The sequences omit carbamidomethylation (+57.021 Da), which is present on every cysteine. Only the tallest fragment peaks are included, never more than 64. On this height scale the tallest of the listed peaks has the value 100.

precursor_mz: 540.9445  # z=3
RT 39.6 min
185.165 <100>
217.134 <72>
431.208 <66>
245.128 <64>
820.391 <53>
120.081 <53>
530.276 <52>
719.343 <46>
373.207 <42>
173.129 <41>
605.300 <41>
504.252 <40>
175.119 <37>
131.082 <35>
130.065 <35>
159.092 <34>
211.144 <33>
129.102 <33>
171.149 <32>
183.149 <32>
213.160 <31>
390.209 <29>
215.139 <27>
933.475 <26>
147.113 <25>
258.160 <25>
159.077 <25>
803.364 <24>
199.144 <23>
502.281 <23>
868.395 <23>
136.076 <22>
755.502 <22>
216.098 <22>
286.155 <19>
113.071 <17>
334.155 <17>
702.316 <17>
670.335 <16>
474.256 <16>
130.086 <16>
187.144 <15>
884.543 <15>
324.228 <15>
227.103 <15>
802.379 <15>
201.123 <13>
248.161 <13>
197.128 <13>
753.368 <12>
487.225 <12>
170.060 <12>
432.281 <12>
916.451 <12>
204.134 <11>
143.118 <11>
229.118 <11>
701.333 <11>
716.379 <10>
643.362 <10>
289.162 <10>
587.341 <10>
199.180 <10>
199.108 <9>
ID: GTPFWVITNTNTNR [0.99]
Matched intensity: 39%; Bond coverage: 9 of 13
Matched peaks:
431.208  PFW internal
820.391  y(7)
120.081  imm. F
530.276  PFWV internal
719.343  y(6)
605.300  y(5)
504.252  y(4)
175.119  y(1)
131.082  a(2)
159.092  imm. W
390.209  y(3)
933.475  y(8)
159.077  b(2)
803.364  y(7)-NH3
702.316  y(6)-NH3
670.335  b(6)-H2O
802.379  y(7)-H2O
487.225  y(4)-NH3
916.451  y(8)-NH3
701.333  y(6)-H2O
643.362  PFWVI internal
289.162  y(2)
Likely interfering peptide: LVPLLQDQELTPEK [z=3] - y(1) 147.113, b(2) 213.160, y(3) 373.207, y(4) 474.256, y(5) 587.341, y(6) 716.379

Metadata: Species: Aliivibrio salmonicida LFI1238. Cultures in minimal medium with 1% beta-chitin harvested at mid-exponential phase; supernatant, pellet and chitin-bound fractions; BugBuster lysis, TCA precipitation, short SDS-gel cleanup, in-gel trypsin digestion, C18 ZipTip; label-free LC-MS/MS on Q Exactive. Sample details: strain: LFI1238; medium: minimal medium with 1% beta-chitin as sole carbon source; time: mid-exponential phase. The peptides result from digestion with trypsin. Fragmentation: HCD; instrument: Q Exactive.